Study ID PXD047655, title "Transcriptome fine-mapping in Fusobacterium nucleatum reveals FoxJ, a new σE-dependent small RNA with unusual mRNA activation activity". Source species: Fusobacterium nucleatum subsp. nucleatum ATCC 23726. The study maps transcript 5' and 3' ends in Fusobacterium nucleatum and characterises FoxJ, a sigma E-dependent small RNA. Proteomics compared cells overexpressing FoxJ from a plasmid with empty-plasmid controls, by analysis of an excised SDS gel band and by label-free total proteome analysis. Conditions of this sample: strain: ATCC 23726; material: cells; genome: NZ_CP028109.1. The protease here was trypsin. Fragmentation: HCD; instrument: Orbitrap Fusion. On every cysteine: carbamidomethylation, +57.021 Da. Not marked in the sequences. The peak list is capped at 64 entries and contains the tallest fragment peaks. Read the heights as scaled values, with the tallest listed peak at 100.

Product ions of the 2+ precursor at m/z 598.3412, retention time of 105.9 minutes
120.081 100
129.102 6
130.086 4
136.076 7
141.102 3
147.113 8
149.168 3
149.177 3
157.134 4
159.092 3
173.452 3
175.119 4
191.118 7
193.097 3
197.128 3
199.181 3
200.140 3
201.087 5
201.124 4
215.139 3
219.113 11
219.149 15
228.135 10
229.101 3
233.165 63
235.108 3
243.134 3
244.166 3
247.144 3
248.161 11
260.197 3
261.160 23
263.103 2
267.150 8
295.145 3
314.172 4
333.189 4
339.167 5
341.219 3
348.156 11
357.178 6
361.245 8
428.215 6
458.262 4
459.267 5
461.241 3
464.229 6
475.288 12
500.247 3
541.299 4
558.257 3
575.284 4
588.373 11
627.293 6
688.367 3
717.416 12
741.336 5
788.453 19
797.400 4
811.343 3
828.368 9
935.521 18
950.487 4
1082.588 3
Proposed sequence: LFFAELNLTK [low, 50%]; else LFFAEINLTK [low, 50%]
Mass alone cannot separate the I and L versions.
Peak assignments (best match): 147.113 = y1, 248.161 = y2, 361.245 = y3, 475.288 = y4, 588.373 = y5, 717.416 = y6, 788.453 = y7, 935.521 = y8, 1082.588 = y9, 261.160 = b2, 129.102 = y1-H2O, 130.086 = y1-NH3, 458.262 = y4-NH3, 233.165 = a2, 191.118 = int. FA-CO, 197.128 = int. LT-H2O, 200.140 = int. LN-CO, 201.087 = int. AE, 215.139 = int. LT, 219.113 = int. FA, 228.135 = int. LN, 243.134 = int. EL, 267.150 = int. FF-CO, 295.145 = int. FF, 314.172 = int. AEL, 339.167 = int. ELN-H2O, 341.219 = int. LNL, 348.156 = int. FAE, 357.178 = int. ELN, 428.215 = int. AELN, 461.241 = int. FAEL, 120.081 = immonium F